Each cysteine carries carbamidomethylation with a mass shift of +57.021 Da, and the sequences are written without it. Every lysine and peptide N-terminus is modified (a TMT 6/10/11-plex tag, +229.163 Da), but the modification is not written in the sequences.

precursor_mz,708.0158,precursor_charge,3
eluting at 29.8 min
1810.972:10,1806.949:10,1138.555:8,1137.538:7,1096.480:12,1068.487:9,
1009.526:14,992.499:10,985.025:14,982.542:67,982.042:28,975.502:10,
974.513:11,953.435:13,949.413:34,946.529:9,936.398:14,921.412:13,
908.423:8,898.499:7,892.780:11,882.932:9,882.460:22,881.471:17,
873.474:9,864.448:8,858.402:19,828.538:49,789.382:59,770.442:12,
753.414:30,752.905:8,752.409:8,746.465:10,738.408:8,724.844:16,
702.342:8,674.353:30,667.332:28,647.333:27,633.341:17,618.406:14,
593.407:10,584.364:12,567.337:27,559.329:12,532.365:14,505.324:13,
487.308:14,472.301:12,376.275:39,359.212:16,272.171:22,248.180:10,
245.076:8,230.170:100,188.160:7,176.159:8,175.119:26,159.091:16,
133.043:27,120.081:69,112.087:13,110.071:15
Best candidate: ELSDDCFQQWGVRPR (near certain, 99%)
Modified residues: only the fixed ones
Molecular formula: C89[13C]4H141N26[15N]O28S
Monoisotopic mass: 2121.0265 Da
Precursor error: -0.4 ppm
Explained intensity: 53%
Protein's organism: Homo sapiens
Ions assigned:
tag ion: 230.170
F immonium: 120.081
b5: 789.382
b6: 949.413
y6-NH3: 753.414
b4: 674.353
y10 2+: 667.332
y5-NH3: 567.337
C(cam) immonium: 133.043
y1: 175.119
y2: 272.171
y7-NH3: 881.471
b1: 359.212
y11 2+: 724.844
W immonium: 159.091
y8-NH3: 1009.526
a6: 921.412
R-NH3 immonium: 112.087
b2: 472.301
b7: 1096.480
y6: 770.442
b3: 559.329
y5: 584.364
a7: 1068.487
precursor-NH3 3+: 702.342
y7: 898.499

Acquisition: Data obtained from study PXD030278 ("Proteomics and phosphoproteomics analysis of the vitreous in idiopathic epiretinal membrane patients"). The sample was prepared from Homo sapiens. Sample conditions: material: vitreous humor. Cleaved with trypsin. These are HCD spectra acquired on Orbitrap Exploris 480.